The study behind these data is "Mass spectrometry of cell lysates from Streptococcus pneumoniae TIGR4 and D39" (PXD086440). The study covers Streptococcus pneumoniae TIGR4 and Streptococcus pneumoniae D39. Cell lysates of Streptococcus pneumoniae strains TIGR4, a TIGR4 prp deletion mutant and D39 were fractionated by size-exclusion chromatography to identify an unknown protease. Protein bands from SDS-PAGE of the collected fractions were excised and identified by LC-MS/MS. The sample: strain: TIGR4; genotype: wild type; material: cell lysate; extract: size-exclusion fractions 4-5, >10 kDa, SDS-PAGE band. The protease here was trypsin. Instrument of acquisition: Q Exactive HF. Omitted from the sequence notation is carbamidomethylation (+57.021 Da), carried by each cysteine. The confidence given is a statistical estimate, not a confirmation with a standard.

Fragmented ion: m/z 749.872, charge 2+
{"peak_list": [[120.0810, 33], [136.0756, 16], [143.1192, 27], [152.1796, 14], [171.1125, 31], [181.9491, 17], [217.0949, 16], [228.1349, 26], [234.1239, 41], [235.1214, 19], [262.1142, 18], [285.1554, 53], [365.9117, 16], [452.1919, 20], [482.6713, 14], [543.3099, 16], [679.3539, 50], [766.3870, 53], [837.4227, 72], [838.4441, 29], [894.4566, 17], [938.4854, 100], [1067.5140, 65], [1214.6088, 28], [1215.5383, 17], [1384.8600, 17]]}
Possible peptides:
- VANFETASPLYMR [0.99]
Chemical formula: C67H103N17O20S
Explained intensity: 66%
Cleavages seen: 7 of 12
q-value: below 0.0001
Precursor neutral mass: 1497.729 Da
Order not shown by the fragments: V1-A2, P9-R13
Matched peaks:
120.0810,immonium F
136.0756,immonium Y
143.1192,a(2)
171.1125,b(2)
285.1554,b(3)
452.1919,y(3)-17
679.3539,y(5)
766.3870,y(6)
837.4227,y(7)
938.4854,y(8)
1067.5140,y(9)
1214.6088,y(10)